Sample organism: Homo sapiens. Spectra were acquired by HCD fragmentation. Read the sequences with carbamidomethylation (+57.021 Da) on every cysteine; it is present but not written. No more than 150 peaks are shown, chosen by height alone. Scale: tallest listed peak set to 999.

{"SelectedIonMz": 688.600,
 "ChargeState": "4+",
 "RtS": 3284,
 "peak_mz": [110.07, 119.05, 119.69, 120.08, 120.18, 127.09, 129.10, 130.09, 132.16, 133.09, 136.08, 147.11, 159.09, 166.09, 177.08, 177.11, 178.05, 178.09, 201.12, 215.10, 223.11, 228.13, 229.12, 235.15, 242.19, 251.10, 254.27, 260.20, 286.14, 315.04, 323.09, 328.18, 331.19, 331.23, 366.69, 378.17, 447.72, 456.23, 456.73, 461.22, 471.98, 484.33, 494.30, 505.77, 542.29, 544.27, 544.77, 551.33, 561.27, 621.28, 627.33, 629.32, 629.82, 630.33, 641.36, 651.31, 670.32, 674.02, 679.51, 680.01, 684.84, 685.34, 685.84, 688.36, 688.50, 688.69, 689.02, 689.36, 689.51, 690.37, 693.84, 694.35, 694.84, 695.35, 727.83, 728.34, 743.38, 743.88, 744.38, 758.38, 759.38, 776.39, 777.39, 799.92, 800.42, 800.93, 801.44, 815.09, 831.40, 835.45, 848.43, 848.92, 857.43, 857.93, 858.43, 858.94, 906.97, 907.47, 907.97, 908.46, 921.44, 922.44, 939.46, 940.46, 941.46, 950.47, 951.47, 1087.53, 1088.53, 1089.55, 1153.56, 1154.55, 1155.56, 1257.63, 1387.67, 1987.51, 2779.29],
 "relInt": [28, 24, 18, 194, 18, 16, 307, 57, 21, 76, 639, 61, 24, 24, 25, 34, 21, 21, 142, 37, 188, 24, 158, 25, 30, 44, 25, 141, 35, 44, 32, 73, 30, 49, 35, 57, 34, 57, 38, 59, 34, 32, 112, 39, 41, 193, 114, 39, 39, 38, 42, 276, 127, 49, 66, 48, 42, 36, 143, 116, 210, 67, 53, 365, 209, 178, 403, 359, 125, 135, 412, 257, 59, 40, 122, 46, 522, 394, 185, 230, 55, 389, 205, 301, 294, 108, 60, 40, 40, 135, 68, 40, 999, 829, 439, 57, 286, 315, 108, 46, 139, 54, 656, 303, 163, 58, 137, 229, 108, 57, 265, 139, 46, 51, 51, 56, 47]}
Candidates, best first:
1. KLGEGGFSYVDLVEGLHDGHFYALK | very high
Elemental formula: C128H187N31O37; Theoretical neutral mass: 2750.3704 Da; Bond coverage: 17 of 24; From protein: Serine/threonine-protein kinase 16 (STK16, O75716); Neutral mass: 2750.371 Da; Order not fixed by the main ion series: K1-L2, G3-G6, F7-S8, G15-L16, G19-H20
Peak annotations: 110.07 immonium H | 120.08 immonium F | 129.10 y1-H2O+ | 130.09 y1-NH3+ | 136.08 immonium Y | 147.11 y1+ | 201.12 int(DL-CO) | 215.10 int(VD) | 223.11 int(SY-CO) | 229.12 int(DL) | 242.19 b2+ | 251.10 int(SY) | 260.20 y2+ | 328.18 int(VDL) | 331.23 y3+ | 378.17 int(YVD) | 461.22 b9-H2O++ | 494.30 y4+ | 542.29 b6+ | 544.27 y9++ | 544.77 y9++ M+1 | 629.32 y11++ | 629.82 y11++ M+1 | 641.36 y5+ | 684.84 y12-H2O++ | 685.34 y12-H2O++ M+1 | 685.84 y12-H2O++ M+2 | 693.84 y12++ | 694.35 y12++ M+1 | 743.38 y13++ | 743.88 y13++ M+1 | 744.38 y13++ M+2 | 758.38 b8-H2O+ | 759.38 b8-H2O+ M+1 | 776.39 b8+ | 799.92 y14++ | 800.42 y14++ M+1 | 800.93 y14++ M+2 | 831.40 b23+++ | 835.45 y7+ | 848.43 y15-H2O++ | 848.92 y15-NH3++ | 857.43 y15++ | 857.93 y15++ M+1 | 858.43 y15++ M+2 | 858.94 y15++ M+3 | 906.97 y16++ | 907.47 y16++ M+1 | 907.97 y16++ M+2 | 921.44 b9-H2O+ | 922.44 b9-H2O+ M+1 | 939.46 b9+ | 940.46 b9+ M+1 | 941.46 b9+ M+2 | 950.47 y8+ | 1087.53 y9+ | 1088.53 y9+ M+1 | 1153.56 b11+ | 1257.63 y11+